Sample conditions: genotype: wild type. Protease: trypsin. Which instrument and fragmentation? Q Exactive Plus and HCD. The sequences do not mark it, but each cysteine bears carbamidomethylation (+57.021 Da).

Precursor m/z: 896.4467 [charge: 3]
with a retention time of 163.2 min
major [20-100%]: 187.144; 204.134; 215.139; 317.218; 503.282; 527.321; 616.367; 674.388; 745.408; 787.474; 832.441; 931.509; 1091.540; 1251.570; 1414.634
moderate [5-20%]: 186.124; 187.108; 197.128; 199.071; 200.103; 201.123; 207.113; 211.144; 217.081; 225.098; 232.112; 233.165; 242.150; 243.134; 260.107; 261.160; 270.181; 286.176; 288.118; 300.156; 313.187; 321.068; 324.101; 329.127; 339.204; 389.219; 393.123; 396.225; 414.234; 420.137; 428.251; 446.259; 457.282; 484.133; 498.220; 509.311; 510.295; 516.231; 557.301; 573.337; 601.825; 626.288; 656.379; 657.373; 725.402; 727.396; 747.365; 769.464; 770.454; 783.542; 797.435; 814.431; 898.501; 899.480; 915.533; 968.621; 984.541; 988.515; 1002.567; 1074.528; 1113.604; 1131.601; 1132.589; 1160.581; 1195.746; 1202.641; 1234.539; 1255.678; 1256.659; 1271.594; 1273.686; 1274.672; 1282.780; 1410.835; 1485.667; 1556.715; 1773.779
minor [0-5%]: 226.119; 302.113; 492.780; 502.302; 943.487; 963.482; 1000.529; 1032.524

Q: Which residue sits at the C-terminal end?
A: K (lysine).

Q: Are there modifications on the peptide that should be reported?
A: No, none.

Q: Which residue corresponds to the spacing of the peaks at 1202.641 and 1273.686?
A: Taking the difference yields 71.045, in agreement with alanine (A), residue mass 71.037.

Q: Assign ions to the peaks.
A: {"186.124": "y_2-18", "187.108": "y_2-17", "187.144": "a_2", "197.128": "b_2-18", "199.071": "internal SE-18", "200.103": "internal AQ", "204.134": "y_2", "215.139": "b_2", "217.081": "internal SE", "232.112": "internal CV-28", "233.165": "internal LF-28", "242.150": "internal QL", "243.134": "internal EL", "260.107": "internal CV", "261.160": "internal LF", "286.176": "b_3", "288.118": "internal SEA", "300.156": "internal ELG", "313.187": "internal LAQ", "317.218": "y_3", "321.068": "internal CC", "324.101": "internal YC", "389.219": "internal QLF", "396.225": "b_4-18", "414.234": "b_4", "420.137": "internal CCV", "428.251": "y_4-18", "446.259": "y_4", "484.133": "internal YCC", "502.302": "internal QLFL", "503.282": "y_5", "509.311": "b_5-18", "510.295": "b_5-17", "527.321": "b_5", "616.367": "y_6", "626.288": "y_11(2+)", "656.379": "b_6-18", "674.388": "b_6", "727.396": "y_7-18", "745.408": "y_7", "769.464": "b_7-18", "787.474": "b_7", "814.431": "y_8-18", "832.441": "y_8", "898.501": "b_8-17", "915.533": "b_8", "931.509": "y_9", "1002.567": "b_9", "1091.540": "y_10", "1131.601": "b_10", "1202.641": "b_11", "1234.539": "y_11-17", "1251.570": "y_11", "1255.678": "b_12-18", "1256.659": "b_12-17", "1273.686": "b_12", "1414.634": "y_12", "1485.667": "y_13", "1556.715": "y_14"}

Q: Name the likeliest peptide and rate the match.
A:
* TLAQLFLQSEAAYCCVSELGELGK, good